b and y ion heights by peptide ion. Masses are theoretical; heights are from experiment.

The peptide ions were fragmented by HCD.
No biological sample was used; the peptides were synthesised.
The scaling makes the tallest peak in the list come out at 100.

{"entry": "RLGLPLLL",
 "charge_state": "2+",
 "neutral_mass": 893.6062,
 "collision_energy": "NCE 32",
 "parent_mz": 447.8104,
 "m_z": [132.10, 245.19, 269.18, 327.21, 440.30, 455.32, 537.35, 650.43, 763.52],
 "relInt": [17, 14, 5, 1, 45, 2, 3, 100, 22],
 "ion": ["y_1+", "y_2+", "b_5++", "b_3+", "b_4+", "y_4+", "b_5+", "b_6+", "b_7+"]}

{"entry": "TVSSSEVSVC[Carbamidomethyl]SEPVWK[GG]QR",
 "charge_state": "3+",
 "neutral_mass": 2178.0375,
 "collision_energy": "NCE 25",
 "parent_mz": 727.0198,
 "m_z": [175.12, 201.12, 288.16, 303.18, 366.20, 375.19, 462.22, 464.26, 545.32, 572.30, 591.26, 652.31, 690.33, 701.85, 731.39, 745.36, 794.90, 830.46, 859.42, 902.94, 927.52, 946.45, 989.97, 1056.56, 1143.59, 1303.62, 1402.69, 1489.72],
 "relInt": [10, 78, 13, 14, 3, 2, 6, 29, 20, 3, 3, 6, 6, 5, 38, 10, 5, 7, 9, 7, 100, 4, 33, 11, 20, 31, 7, 11],
 "ion": ["y_1+", "b_2+", "b_3+", "y_2+", "y_4++", "b_4+", "b_5+", "y_6++", "y_3+", "y_8++", "b_6+", "y_9++", "b_7+", "y_10++", "y_4+", "y_11++", "y_12++", "y_5+", "y_13++", "y_14++", "y_6+", "y_15++", "y_16++", "y_7+", "y_8+", "y_9+", "y_10+", "y_11+"]}

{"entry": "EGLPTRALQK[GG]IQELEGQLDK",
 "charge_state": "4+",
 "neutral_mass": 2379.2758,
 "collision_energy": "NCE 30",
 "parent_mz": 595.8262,
 "m_z": [147.11, 187.07, 262.14, 280.66, 300.16, 375.22, 401.72, 441.26, 503.28, 530.27, 560.30, 586.81, 628.35, 662.03, 689.35, 694.38, 707.88, 725.39, 732.08, 745.40, 751.09, 771.91, 789.93, 802.43, 838.48, 911.00, 931.47, 966.54, 1059.53, 1172.62],
 "relInt": [9, 28, 19, 2, 7, 14, 4, 2, 6, 6, 61, 5, 3, 6, 94, 100, 18, 5, 2, 2, 3, 13, 2, 37, 3, 3, 36, 5, 28, 6],
 "ion": ["y_1+", "b_2+", "y_2+", "y_5++", "b_3+", "y_3+", "y_7++", "b_11+++", "y_4+", "y_9++", "y_5+", "y_10++", "y_15+++", "y_16+++", "y_6+", "y_17+++", "y_11++", "b_7+", "y_18+++", "b_19+++", "y_19+++", "y_12++", "b_13++", "y_7+", "b_8+", "b_15++", "y_8+", "b_9+", "y_9+", "y_10+"]}

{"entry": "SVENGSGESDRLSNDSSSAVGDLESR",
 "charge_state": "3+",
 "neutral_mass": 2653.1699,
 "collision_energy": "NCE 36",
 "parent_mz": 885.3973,
 "m_z": [175.12, 187.11, 262.15, 316.15, 504.28, 619.30, 676.33, 775.39, 846.43, 846.91, 933.46, 947.94, 1012.46, 1020.50, 1040.97, 1084.49, 1107.53, 1113.00, 1118.47, 1170.02, 1222.55, 1234.54, 1423.63],
 "relInt": [31, 68, 59, 7, 99, 7, 100, 63, 33, 49, 35, 49, 11, 35, 62, 25, 62, 83, 11, 57, 7, 50, 7],
 "ion": ["y_1+", "b_2+", "y_2+", "b_3+", "y_4+", "y_5+", "y_6+", "y_7+", "y_8+", "y_16++", "y_9+", "y_18++", "y_19++", "y_10+", "y_20++", "y_21++", "y_11+", "y_22++", "b_11+", "y_23++", "y_12+", "y_24++", "y_14+"]}

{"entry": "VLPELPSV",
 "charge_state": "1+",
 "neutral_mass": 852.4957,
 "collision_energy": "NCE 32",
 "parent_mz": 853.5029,
 "m_z": [205.12, 213.16, 302.17, 310.21, 415.26, 439.26, 552.34, 641.35, 754.43],
 "relInt": [5, 8, 100, 4, 25, 46, 16, 38, 2],
 "ion": ["y_2+", "b_2+", "y_3+", "b_3+", "y_4+", "b_4+", "b_5+", "y_6+", "y_7+"]}

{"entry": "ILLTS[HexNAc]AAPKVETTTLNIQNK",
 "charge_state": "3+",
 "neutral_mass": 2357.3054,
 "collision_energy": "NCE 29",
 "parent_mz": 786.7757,
 "m_z": [227.18, 261.16, 340.26, 389.21, 441.31, 502.30, 616.34, 694.89, 714.40, 729.43, 743.42, 778.94, 814.45, 815.45, 830.47, 931.52, 959.51, 1010.03, 1032.57, 1066.58, 1098.64, 1161.61, 1260.68, 1326.75, 1388.77, 1427.80, 1485.83, 1556.86, 1627.90],
 "relInt": [100, 32, 15, 28, 12, 11, 26, 2, 4, 11, 34, 21, 26, 3, 11, 3, 4, 15, 9, 14, 7, 13, 9, 2, 2, 2, 52, 10, 3],
 "ion": ["b_2+", "y_2+", "b_3+", "y_3+", "b_4+", "y_4+", "y_5+", "y_12++", "b_12++", "y_6+", "y_13++", "y_14++", "y_15++", "b_14++", "y_7+", "y_8+", "y_16++", "y_17++", "y_9+", "y_18++", "b_9+", "y_10+", "y_11+", "b_11+", "y_12+", "b_12+", "y_13+", "y_14+", "y_15+"]}

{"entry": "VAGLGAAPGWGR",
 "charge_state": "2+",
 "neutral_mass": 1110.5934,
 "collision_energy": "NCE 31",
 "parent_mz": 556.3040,
 "m_z": [171.11, 175.12, 228.13, 232.14, 322.17, 341.22, 398.24, 469.28, 475.24, 572.29, 643.33, 714.37, 771.39, 884.47, 941.50, 1012.53],
 "relInt": [23, 2, 53, 3, 1, 3, 2, 3, 3, 71, 31, 20, 100, 7, 28, 6],
 "ion": ["b_2+", "y_1+", "b_3+", "y_2+", "y_6++", "b_4+", "b_5+", "b_6+", "y_4+", "y_5+", "y_6+", "y_7+", "y_8+", "y_9+", "y_10+", "y_11+"]}

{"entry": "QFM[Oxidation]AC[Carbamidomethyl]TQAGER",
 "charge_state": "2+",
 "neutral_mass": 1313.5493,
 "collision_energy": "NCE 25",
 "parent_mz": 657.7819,
 "m_z": [175.12, 276.13, 304.16, 361.18, 411.18, 423.17, 432.22, 494.21, 520.22, 560.28, 593.75, 654.24, 661.33, 755.29, 821.36, 892.39, 954.38, 1039.43, 1186.50],
 "relInt": [15, 25, 6, 48, 4, 15, 48, 28, 38, 35, 17, 3, 87, 3, 82, 100, 1, 49, 3],
 "ion": ["y_1+", "b_2+", "y_2+", "y_3+", "y_7++", "b_3+", "y_4+", "b_4+", "y_9++", "y_5+", "y_10++", "b_5+", "y_6+", "b_6+", "y_7+", "y_8+", "b_8+", "y_9+", "y_10+"]}

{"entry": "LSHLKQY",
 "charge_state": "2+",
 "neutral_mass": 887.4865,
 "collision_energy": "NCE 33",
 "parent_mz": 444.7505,
 "m_z": [182.08, 201.12, 310.14, 338.18, 344.69, 354.21, 388.21, 438.23, 451.27, 551.32, 579.36, 688.38, 707.42, 775.41],
 "relInt": [77, 16, 26, 100, 69, 7, 56, 33, 29, 29, 16, 21, 8, 22],
 "ion": ["y_1+", "b_2+", "y_2+", "b_3+", "y_5++", "b_6++", "y_6++", "y_3+", "b_4+", "y_4+", "b_5+", "y_5+", "b_6+", "y_6+"]}

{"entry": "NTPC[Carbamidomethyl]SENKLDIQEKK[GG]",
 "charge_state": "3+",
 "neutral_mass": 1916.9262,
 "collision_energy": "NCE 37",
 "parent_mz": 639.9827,
 "m_z": [216.10, 389.25, 518.29, 646.35, 723.38, 759.44, 803.40, 829.40, 851.93, 874.46, 987.55, 1115.64, 1229.68],
 "relInt": [46, 100, 42, 36, 24, 55, 37, 16, 46, 83, 51, 12, 22],
 "ion": ["b_2+", "y_2+", "y_3+", "y_4+", "y_11++", "y_5+", "y_12++", "b_14++", "y_13++", "y_6+", "y_7+", "y_8+", "y_9+"]}

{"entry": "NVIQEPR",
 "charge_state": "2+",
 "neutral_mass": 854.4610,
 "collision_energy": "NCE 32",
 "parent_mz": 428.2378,
 "m_z": [175.12, 214.12, 272.17, 321.68, 327.20, 401.21, 529.27, 642.36, 741.43],
 "relInt": [7, 25, 44, 2, 4, 7, 43, 100, 3],
 "ion": ["y_1+", "b_2+", "y_2+", "y_5++", "b_3+", "y_3+", "y_4+", "y_5+", "y_6+"]}

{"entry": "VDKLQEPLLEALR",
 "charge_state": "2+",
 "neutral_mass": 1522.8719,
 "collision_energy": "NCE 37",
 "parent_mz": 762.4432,
 "m_z": [175.12, 215.10, 288.20, 343.20, 359.24, 406.26, 456.28, 488.28, 584.34, 601.37, 655.40, 713.38, 714.45, 811.50, 923.52, 940.55, 1068.60, 1181.69, 1309.78],
 "relInt": [16, 3, 3, 7, 15, 1, 25, 6, 4, 6, 4, 3, 3, 100, 4, 40, 61, 35, 2],
 "ion": ["y_1+", "b_2+", "y_2+", "b_3+", "y_3+", "y_7++", "b_4+", "y_4+", "b_5+", "y_5+", "y_11++", "b_6+", "y_6+", "y_7+", "b_8+", "y_8+", "y_9+", "y_10+", "y_11+"]}

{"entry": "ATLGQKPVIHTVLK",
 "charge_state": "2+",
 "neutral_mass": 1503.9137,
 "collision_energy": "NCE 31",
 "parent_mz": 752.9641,
 "m_z": [147.11, 173.09, 260.20, 286.18, 343.20, 359.27, 453.79, 460.31, 471.26, 517.84, 523.31, 573.84, 581.87, 597.37, 599.35, 610.38, 623.37, 666.92, 679.91, 710.46, 795.47, 906.58, 908.56, 1034.67, 1045.62, 1146.66, 1162.73, 1219.75, 1245.73, 1332.84],
 "relInt": [15, 13, 24, 5, 9, 14, 3, 20, 15, 3, 25, 44, 3, 20, 7, 16, 30, 27, 25, 8, 4, 100, 18, 23, 10, 7, 4, 17, 9, 2],
 "ion": ["y_1+", "b_2+", "y_2+", "b_3+", "b_4+", "y_3+", "y_8++", "y_4+", "b_5+", "y_9++", "b_10++", "b_11++", "y_10++", "y_5+", "b_6+", "y_11++", "b_12++", "y_12++", "b_13++", "y_6+", "b_8+", "y_8+", "b_9+", "y_9+", "b_10+", "b_11+", "y_10+", "y_11+", "b_12+", "y_12+"]}

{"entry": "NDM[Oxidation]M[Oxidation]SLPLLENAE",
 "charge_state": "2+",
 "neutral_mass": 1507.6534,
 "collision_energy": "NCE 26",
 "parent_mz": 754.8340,
 "m_z": [219.10, 333.14, 462.18, 1047.48, 1176.53, 1290.57],
 "relInt": [12, 34, 9, 48, 100, 47],
 "ion": ["y_2+", "y_3+", "y_4+", "b_9+", "b_10+", "b_11+"]}